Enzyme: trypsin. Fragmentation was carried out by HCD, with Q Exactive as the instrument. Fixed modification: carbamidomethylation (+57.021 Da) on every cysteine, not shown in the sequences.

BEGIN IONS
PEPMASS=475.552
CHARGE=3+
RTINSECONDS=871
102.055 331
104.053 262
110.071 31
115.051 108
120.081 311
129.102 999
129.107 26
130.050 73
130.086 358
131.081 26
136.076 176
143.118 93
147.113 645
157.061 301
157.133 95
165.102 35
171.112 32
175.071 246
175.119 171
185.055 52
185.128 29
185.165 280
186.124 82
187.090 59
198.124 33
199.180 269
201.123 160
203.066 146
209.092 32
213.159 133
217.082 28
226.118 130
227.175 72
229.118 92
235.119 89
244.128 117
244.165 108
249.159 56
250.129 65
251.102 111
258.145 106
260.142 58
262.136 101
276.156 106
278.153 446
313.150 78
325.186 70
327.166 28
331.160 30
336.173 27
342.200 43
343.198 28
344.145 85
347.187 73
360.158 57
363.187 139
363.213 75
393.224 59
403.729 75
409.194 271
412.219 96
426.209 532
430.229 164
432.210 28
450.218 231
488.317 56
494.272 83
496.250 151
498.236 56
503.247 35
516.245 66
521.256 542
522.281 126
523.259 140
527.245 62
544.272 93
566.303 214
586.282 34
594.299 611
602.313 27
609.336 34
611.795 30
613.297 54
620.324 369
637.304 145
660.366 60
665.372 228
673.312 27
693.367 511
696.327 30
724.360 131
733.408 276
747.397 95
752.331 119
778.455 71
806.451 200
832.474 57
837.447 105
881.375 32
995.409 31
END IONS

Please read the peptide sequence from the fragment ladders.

Neutral precursor mass: 1423.634 Da, from m/z 475.552 at charge 3+.

Reading the y ions from the C-terminus, with water plus a proton (19.018) as the start:
y1 147.113: +128.095 = K
y2 278.153: +131.040 = M
y3 409.194: +131.041 = M
y4 522.281: +113.087 = L/I
y5 637.304: +115.023 = D
y6 752.331: +115.027 = D
y7 881.375: +129.044 = E
y8 995.409: +114.034 = N
Taking the last y ion from MH+ leaves 429.23 = an unresolved gap

The b-ion series, read from the N-terminus, with a start of 1.007 (one proton):
b2 203.066: +202.059 = possibly A + M, or D + S
b3 331.160: +128.094 = K
b4 430.229: +99.069 = V
b5 544.272: +114.043 = N
b6 673.312: +129.040 = E

Putting the steps together: <202.059>KVNEDDLMMK. This is not a full sequence. Leu and Ile weigh the same, so both are written L.

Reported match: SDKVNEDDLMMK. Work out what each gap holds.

SD weighs 202.059, for the gap of 202.059.
Calculated mass 1423.632 Da; observed 1423.634 Da.

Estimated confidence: near certain
Assigned peaks:
immonium E	102.055
immonium M	104.053
y1-H2O	129.102
y1-NH3	130.086
y1	147.113
a2	175.071
b2-H2O	185.055
b2	203.066
y2-H2O	260.142
y2	278.153
b3-H2O	313.150
b3	331.160
internal-DKV	343.198
internal-DDL	344.145
internal-DLM	360.158
y3	409.194
b4-H2O	412.219
b4	430.229
y4	522.281
b5-NH3	527.245
b5	544.272
y10 2+	611.795
y5	637.304
b6	673.312
y6	752.331
y7	881.375
y8	995.409
Likely interfering peptide: RPGDPAVLVASSEK [z=3] - y2 276.156, y3 363.187, b4 426.209, y4 450.218, y5 521.256, b5 523.259, b6 594.299, y6 620.324, b7 693.367, y7 733.408, b8 806.451, y8 832.474